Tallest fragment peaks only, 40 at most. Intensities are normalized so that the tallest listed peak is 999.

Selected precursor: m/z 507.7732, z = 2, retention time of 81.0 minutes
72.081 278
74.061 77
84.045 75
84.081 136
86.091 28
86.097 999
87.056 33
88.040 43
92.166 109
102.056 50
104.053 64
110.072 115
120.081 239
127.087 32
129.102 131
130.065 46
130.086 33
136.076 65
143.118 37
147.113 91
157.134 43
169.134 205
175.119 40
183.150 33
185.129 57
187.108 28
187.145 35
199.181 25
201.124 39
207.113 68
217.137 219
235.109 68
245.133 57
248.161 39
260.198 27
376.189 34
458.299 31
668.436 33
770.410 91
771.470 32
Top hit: LMDFLFTK [fairly high]
Mods: none | Precursor error: +6.2 ppm | Bonds covered: 3 of 7 | Protein: Sodium-driven chloride bicarbonate exchanger (Slc4a10, Q5DTL9) | Neutral mass: 1013.532 Da | Residues whose order the peaks leave open: L1-M2, D3-F6
Fragment ions:
147.11 → y1
248.16 → y2
770.41 → y6
245.13 → b2
129.10 → y1-H2O
130.09 → y1-NH3
217.14 → a2
376.19 → int(DFL)
74.06 → imm. T
84.08 → imm. K-NH3
86.10 → imm. L/I
88.04 → imm. D
104.05 → imm. M
120.08 → imm. F

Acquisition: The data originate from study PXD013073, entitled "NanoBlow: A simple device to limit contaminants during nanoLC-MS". Derived from Mus musculus. The study tests a simple gas-curtain device (NanoBlow) that keeps contaminant ions out of the mass spectrometer inlet during nanoLC-MS. A mouse brain tryptic digest was injected repeatedly at two peptide loads to follow contaminant build-up and peptide identifications over many injections. The protease here was trypsin. Instrument: Q Exactive, HCD.